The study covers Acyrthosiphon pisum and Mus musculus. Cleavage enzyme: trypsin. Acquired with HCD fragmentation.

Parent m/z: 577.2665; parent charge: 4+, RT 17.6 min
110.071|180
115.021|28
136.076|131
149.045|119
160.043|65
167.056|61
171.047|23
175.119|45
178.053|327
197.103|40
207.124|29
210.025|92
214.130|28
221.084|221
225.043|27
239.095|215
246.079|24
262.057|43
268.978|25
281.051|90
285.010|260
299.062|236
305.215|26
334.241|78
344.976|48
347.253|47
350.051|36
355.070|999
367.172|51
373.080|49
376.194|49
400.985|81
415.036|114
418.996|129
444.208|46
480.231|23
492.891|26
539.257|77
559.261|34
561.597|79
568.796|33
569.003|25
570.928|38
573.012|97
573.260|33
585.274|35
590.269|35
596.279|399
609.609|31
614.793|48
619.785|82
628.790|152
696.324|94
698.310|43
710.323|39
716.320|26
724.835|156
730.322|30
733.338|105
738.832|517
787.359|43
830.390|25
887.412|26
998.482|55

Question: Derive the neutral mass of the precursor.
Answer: Computed: 2305.037 Da. Method: (m/z − 1.00728) × 4.

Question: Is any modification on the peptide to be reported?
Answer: None.

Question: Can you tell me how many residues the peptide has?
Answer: 22 residues.

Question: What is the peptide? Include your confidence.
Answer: GRHESGSRQSSSYGPHGYGSGR (firm)

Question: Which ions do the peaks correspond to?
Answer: y1 = 175.119, y4 = 376.194, y5 = 539.257, y6 = 596.279, y7 = 733.338, y7^2 = 367.172, y8 = 830.390, y9 = 887.412, y9^2 = 444.208, y16^3 = 561.597, y18^3 = 609.609, y20^3 = 698.310, b2 = 214.130, b4 = 480.231, b11^2 = 585.274, b12^2 = 628.790, b13^2 = 710.323, b14^2 = 738.832, b14^3 = 492.891, b15^2 = 787.359, b16^3 = 570.928, b2-17 = 197.103, b12-18^2 = 619.785, b14-17^2 = 730.322, prec-17^4 = 573.012, imm H = 110.071, imm Y = 136.076, prec-17^4 13C = 573.260

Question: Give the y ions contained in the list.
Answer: y1, y4, y5, y6, y7, y8, y9, y16, y18 and y20.

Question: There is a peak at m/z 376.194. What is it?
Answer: The peak at m/z 376.194 comes from y4, that is, the last 4 residues (GSGR), charge 1+.

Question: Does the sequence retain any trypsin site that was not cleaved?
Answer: Missed cleavages: 2; C-terminal to R2 and R8.

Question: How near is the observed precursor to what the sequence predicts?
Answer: The mass error is +1.6 ppm, as the calculated m/z is 577.2656.